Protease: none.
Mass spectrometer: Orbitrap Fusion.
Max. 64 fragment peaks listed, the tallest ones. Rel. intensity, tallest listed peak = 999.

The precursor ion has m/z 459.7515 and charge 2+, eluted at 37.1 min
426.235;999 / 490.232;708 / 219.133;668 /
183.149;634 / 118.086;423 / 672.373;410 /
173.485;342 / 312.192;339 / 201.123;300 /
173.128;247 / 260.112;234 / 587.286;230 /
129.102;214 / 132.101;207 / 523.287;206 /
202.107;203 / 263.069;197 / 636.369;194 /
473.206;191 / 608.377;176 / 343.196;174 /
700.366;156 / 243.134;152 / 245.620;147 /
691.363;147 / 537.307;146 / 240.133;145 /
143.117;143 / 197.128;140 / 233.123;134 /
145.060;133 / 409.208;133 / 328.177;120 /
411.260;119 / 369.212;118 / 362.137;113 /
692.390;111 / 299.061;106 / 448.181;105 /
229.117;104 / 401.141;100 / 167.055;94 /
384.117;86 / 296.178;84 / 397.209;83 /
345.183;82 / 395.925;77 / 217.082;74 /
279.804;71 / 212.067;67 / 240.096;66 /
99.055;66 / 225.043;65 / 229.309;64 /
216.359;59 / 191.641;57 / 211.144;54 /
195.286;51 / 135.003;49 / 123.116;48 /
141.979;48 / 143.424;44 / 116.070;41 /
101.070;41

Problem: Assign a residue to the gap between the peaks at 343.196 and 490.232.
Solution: The two peaks differ by 147.036; this matches methionine (M) with oxidation, residue mass 147.035.

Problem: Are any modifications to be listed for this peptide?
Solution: Yes, it has oxidation on M4.

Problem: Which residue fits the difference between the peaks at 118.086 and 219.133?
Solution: The residue mass of threonine (T) is 101.048, which matches the gap of 101.047.

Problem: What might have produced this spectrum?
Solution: KVDM(+15.99)PITV
Confidence: 99%

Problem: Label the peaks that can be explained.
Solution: 118.086 = y1 | 219.133 = y2 | 343.196 = b3 | 490.232 = b4 | 245.620 = b4++ | 587.286 = b5 | 700.366 = b6 | 201.123 = y2-H2O | 411.260 = y4-H2O | 211.144 = b2-NH3 | 426.235 = b4-CH4SO | 473.206 = b4-NH3 | 523.287 = b5-CH4SO | 636.369 = b6-CH4SO | 672.373 = a6 | 312.192 = PIT internal | 362.137 = VDM(+15.99) internal

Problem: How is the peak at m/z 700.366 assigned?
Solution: The peak at m/z 700.366 is the ion b6, which here means the first 6 residues (KVDMPI), charge 1+.

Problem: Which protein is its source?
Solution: Transcriptional regulator QRICH1 (QRICH1, Q2TAL8), residues 249 to 256.

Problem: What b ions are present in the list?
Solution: b3, b4, b5 and b6.